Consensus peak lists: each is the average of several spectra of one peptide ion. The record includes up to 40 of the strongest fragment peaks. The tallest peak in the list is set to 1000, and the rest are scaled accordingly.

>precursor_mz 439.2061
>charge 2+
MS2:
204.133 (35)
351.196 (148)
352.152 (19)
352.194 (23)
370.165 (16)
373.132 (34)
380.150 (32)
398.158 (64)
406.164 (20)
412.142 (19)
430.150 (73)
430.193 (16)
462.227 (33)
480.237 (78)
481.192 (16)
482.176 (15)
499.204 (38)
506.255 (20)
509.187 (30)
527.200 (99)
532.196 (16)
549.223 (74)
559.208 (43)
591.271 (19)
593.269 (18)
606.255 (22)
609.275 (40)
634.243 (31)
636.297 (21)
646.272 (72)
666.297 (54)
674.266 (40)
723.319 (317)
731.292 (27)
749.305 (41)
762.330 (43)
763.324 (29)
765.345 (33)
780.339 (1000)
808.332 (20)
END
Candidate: PGGGEEFGK - high, 99%
Formula: C38H56N10O14
Theoretical neutral mass: 876.3977 Da
Share of listed intensity explained: 82%
Order taken from the database: none
Peak annotations:
- y2, 204.133
- y3, 351.196
- y3 13C, 352.194
- a5, 370.165
- int(GGEE), 373.132
- b5-H2O, 380.150
- b5, 398.158
- precursor-H2O²⁺, 430.193
- y4-H2O, 462.227
- y4, 480.237
- a6, 499.204
- b6-H2O, 509.187
- b6, 527.200
- y5-H2O, 591.271
- y5, 609.275
- a7, 646.272
- y6, 666.297
- b7, 674.266
- y7, 723.319
- b8, 731.292
- y8-H2O, 762.330
- y8-H2O 13C, 763.324
- y8, 780.339

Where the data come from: Material from Zea mays was analysed. Fragment ions were generated by CID.